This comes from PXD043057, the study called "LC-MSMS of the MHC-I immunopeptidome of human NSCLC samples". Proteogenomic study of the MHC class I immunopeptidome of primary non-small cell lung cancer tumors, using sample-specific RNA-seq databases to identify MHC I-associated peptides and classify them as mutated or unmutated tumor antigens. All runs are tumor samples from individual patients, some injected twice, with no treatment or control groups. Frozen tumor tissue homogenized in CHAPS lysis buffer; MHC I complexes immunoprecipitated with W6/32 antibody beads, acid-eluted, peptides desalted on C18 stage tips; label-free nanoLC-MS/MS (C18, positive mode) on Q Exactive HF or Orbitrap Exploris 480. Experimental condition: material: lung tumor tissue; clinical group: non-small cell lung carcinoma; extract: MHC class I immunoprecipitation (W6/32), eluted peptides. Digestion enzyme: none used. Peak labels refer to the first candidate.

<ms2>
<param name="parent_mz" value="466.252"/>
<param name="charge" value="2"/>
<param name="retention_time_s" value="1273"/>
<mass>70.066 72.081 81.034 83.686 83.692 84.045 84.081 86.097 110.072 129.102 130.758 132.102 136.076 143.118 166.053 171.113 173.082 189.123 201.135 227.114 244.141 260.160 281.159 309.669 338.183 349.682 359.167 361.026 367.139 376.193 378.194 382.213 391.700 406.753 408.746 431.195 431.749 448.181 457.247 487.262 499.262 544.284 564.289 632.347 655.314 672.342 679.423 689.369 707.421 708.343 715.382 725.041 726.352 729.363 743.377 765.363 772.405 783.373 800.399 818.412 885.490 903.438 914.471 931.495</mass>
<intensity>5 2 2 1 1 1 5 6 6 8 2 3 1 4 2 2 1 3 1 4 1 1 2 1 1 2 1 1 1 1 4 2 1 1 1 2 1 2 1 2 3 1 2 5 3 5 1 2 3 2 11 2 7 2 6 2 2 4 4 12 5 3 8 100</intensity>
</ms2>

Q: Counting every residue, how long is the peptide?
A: A total of 9 residues.

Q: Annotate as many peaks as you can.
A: 84.045 -> immonium Q-NH3, 84.081 -> immonium K-NH3, 86.097 -> immonium L/I, 132.102 -> y1, 171.113 -> y2-H2O, 189.123 -> y2, 227.114 -> b2-NH3, 244.141 -> b2, 260.160 -> y3, 359.167 -> b3, 391.700 -> b8-H2O^2, 457.247 -> p-H2O^2, 487.262 -> b4, 544.284 -> b5, 655.314 -> b6-NH3, 672.342 -> b6, 715.382 -> a7, 726.352 -> b7-NH3, 743.377 -> b7, 772.405 -> a8, 783.373 -> b8-NH3, 800.399 -> b8, 931.495 -> p

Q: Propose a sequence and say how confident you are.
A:
- SRDKGQAGL 99%

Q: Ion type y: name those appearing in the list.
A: y1, y2 and y3.